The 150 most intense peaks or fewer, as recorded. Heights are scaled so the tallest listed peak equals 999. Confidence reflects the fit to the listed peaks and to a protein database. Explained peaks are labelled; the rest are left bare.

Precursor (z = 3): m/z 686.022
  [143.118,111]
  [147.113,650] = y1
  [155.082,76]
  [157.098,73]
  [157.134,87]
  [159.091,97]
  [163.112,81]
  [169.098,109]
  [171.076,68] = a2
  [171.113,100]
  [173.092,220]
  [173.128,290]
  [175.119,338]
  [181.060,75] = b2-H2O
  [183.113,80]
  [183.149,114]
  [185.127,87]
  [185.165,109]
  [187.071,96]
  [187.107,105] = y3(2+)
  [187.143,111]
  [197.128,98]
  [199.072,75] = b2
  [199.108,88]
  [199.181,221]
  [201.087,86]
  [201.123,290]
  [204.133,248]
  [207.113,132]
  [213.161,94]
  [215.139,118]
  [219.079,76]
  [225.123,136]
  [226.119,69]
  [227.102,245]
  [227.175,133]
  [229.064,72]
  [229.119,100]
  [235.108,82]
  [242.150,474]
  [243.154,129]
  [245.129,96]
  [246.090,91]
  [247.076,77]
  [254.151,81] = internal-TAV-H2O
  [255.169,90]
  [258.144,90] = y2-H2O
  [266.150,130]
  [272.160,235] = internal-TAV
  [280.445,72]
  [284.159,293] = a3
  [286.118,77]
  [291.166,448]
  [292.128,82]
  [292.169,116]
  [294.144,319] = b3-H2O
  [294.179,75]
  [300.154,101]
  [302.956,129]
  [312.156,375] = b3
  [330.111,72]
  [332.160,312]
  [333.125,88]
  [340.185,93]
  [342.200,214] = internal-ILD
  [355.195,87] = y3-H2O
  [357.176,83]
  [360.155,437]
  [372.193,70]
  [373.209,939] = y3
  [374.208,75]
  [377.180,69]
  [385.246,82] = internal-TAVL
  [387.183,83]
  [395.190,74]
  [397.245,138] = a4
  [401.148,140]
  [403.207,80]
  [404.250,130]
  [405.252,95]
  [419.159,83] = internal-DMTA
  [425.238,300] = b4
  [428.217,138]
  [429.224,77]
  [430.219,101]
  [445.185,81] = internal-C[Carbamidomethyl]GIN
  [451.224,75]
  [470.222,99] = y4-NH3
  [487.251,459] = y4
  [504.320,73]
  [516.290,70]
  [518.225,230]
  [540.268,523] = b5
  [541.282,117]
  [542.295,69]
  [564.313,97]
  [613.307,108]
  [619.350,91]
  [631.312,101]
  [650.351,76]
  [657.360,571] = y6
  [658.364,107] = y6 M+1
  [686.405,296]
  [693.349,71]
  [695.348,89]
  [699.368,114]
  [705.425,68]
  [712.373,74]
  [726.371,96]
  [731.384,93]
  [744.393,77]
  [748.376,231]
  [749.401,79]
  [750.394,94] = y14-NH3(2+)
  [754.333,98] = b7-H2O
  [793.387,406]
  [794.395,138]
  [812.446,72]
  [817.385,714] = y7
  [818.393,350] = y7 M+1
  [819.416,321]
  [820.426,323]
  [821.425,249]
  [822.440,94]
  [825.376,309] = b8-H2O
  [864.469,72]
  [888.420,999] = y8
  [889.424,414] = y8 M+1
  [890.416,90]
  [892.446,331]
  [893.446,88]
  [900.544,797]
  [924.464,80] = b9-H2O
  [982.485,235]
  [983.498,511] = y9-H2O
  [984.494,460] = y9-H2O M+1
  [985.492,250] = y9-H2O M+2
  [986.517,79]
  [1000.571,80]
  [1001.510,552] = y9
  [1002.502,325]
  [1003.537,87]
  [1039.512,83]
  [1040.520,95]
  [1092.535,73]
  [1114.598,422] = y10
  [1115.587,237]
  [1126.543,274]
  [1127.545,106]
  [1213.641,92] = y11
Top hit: [Gln->pyro-Glu]-QSILDMTAVLLAC[Carbamidomethyl]GINPEK (prob. 0.98)
Modified residues: cyclisation to pyroglutamate on the N-terminus and carbamidomethylation on C13 | Calculated mass: 2055.0380 Da | Bonds covered: 13 of 18 | Protein: Tryptophan--tRNA ligase, mitochondrial (WARS2, Q9UGM6) | Residues: 90-108 | Protein's organism: Homo sapiens | Neutral mass: 2055.044 Da

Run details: Sample origin: Homo sapiens. Conditions of this sample: material: cell line; strain: JHOS4. Peptides were produced with trypsin as the protease. Which fragmentation method? HCD.